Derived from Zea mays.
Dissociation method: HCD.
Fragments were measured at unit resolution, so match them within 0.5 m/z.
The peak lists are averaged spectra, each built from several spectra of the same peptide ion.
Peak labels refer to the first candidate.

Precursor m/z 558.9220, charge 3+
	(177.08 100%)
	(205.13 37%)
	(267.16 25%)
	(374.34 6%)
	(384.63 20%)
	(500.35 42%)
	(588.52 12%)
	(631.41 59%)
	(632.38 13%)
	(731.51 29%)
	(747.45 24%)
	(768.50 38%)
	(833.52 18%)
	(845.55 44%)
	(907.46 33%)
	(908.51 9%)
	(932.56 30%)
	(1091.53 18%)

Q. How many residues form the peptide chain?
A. Number of residues: 13.

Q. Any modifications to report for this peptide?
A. Yes. Modification entry: carbamidomethylation on C7.

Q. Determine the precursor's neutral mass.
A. 1673.744 Da, from (m/z − 1.00728) × 3.

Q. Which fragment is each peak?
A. y5 at 631.41, y4 at 500.35, y6 at 768.50, b7 at 907.46, b2 at 267.16, b6 at 747.45, y6(2+) at 384.63, y8 at 1091.53, y5+i at 632.38, b9(2+) at 588.52, b7+i at 908.51, b6(2+) at 374.34

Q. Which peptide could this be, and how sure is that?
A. HEGFLYC[Carbamidomethyl]HMVEPR
Confidence: 0.99

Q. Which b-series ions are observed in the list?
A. b2, b6, b7 and b9.

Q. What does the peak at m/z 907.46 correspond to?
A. m/z 907.46 is b7: the first 7 residues (HEGFLYC), charge 1+.

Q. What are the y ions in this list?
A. y4, y5, y6 and y8.